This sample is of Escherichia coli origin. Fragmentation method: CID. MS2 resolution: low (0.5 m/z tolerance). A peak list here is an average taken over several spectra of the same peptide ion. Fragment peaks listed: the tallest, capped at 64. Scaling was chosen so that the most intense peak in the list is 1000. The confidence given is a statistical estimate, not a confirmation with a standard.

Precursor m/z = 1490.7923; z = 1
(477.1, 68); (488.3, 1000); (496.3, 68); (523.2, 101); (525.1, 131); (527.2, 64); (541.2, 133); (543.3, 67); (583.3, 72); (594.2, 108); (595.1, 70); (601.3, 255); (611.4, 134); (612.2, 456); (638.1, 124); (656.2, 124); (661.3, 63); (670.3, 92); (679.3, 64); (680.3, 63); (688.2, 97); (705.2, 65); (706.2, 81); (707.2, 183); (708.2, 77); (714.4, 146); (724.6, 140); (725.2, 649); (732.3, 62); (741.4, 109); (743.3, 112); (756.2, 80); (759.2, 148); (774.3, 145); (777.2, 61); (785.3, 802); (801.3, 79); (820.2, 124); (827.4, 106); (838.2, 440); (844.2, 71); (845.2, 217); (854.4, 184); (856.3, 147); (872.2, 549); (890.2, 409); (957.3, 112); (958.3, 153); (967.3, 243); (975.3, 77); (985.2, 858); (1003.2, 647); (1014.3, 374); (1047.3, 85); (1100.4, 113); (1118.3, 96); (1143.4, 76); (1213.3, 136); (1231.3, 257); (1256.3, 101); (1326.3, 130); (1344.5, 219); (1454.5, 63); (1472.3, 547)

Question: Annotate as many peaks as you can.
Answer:
488.3	y(4)+
601.3	y(5)+
714.4	y(6)+
785.3	y(7)+
957.3	y(9)+
1014.3	y(10)+
1143.4	y(11)+
706.2	b(7)+
777.2	b(8)+
890.2	b(9)+
1003.2	b(10)+
1100.4	b(11)+
1231.3	b(12)+
1344.5	b(13)+
688.2	b(7)-H2O+
759.2	b(8)-H2O+
872.2	b(9)-H2O+
985.2	b(10)-H2O+
1213.3	b(12)-H2O+

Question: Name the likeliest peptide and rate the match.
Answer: FSLEGGDALIPMLK
Reliability: almost certain, 99%
Other contenders: none

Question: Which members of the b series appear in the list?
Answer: b7, b8, b9, b10, b11, b12 and b13.

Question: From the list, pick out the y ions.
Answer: y4, y5, y6, y7, y9, y10 and y11.

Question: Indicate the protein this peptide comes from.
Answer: 2-oxoglutarate dehydrogenase E1 component (sucA, P0AFG3), residues 227 to 240.